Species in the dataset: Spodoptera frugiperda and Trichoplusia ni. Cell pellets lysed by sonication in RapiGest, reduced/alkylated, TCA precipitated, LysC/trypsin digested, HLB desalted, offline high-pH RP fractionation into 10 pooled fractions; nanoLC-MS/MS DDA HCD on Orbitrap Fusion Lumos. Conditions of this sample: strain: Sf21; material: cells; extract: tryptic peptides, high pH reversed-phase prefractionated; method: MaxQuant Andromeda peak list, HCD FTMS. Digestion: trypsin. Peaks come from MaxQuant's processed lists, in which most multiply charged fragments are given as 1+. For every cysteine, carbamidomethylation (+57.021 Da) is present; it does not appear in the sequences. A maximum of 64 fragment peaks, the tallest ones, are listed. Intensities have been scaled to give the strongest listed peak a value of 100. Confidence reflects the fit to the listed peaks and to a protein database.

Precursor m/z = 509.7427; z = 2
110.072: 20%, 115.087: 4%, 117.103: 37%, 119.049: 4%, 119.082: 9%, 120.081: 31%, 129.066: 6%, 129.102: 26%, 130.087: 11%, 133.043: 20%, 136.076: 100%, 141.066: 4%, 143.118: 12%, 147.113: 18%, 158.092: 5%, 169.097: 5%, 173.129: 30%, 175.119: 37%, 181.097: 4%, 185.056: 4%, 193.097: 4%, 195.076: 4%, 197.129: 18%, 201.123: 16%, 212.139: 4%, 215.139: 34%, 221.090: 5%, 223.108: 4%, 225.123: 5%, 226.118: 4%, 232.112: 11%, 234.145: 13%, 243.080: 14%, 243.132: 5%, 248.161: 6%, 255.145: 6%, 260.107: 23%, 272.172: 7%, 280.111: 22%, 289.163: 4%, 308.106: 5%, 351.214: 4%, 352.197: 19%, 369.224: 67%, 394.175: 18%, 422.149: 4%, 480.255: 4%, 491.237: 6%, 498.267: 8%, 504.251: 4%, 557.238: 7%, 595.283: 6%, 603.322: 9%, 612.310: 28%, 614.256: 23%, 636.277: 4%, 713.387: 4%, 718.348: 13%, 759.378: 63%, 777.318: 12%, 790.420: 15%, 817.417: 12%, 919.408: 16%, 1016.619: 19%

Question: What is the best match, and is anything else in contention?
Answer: VCFNEPPR (99%)

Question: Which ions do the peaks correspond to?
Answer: y1 175.119, y2 272.172, y3 369.224, y4 498.267, y5 612.310, y6 759.378, y7 919.408, b2 260.107, y1-NH3 158.092, y2-NH3 255.145, y3-H2O 351.214, y3-NH3 352.197, y4-H2O 480.255, y5-NH3 595.283, a2 232.112, internal CFN 422.149, F immonium 120.081, C(cam) immonium 133.043